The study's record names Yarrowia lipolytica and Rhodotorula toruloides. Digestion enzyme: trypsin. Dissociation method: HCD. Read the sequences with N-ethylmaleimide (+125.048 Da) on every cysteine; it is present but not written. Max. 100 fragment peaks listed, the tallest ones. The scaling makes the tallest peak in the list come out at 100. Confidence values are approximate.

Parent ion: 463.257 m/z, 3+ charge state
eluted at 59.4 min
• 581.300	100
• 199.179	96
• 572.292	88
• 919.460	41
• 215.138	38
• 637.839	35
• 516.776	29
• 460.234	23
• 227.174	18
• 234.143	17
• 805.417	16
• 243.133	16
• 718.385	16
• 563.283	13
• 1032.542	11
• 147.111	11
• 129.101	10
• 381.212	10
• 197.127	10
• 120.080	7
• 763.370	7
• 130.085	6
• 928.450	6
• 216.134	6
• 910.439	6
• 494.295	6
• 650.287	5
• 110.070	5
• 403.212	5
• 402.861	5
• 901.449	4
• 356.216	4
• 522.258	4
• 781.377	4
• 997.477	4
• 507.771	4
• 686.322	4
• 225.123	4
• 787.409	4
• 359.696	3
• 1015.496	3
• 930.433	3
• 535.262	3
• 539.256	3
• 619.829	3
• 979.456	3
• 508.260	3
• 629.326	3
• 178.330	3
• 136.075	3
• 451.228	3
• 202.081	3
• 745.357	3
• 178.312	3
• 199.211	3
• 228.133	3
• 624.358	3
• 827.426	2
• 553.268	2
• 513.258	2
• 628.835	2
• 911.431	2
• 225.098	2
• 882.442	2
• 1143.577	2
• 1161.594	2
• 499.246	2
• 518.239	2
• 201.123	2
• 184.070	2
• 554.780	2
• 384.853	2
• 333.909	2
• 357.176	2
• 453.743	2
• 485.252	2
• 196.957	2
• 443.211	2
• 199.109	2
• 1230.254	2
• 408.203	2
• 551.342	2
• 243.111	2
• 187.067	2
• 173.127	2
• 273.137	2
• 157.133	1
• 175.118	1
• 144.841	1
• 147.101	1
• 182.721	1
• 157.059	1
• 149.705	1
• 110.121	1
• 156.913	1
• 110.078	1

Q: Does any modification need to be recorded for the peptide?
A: No modifications to list.

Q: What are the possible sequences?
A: LIEINSHSLFSK - 99%

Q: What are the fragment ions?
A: 147.111 y1 +K, 234.143 y2 +S, 381.212 y3 +F, 494.295 y4 +L, 718.385 y6 +HS, 359.696 y6 2+, 805.417 y7 +S, 403.212 y7 2+, 919.460 y8 +N, 460.234 y8 2+, 1032.542 y9 +I, 516.776 y9 2+, 1161.594 y10 +E, 581.300 y10 2+, 637.839 y11 2+ +I, 227.174 b2 +LI, 356.216 b3 +E, 129.101 y1-H2O, 130.085 y1-NH3, 216.134 y2-H2O, 787.409 y7-H2O, 901.449 y8-H2O, 451.228 y8-H2O 2+, 507.771 y9-H2O 2+, 508.260 y9-NH3 2+, 1143.577 y10-H2O, 572.292 y10-H2O 2+, 628.835 y11-H2O 2+, 629.326 y11-NH3 2+, 199.179 a2, 173.127 int SL-CO, 184.070 int NS-H2O, 201.123 int SL, 202.081 int NS, 215.138 int IE-CO, 225.098 int SH, 225.123 int IE-H2O, 228.133 int IN, 243.133 int IE, 357.176 int EIN, 485.252 int HSLF, 110.070 imm. H, 120.080 imm. F

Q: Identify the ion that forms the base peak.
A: m/z 581.300 corresponds to y10 2+, i.e. the last 10 residues (EINSHSLFSK), charge 2+.

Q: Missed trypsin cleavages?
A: There are none.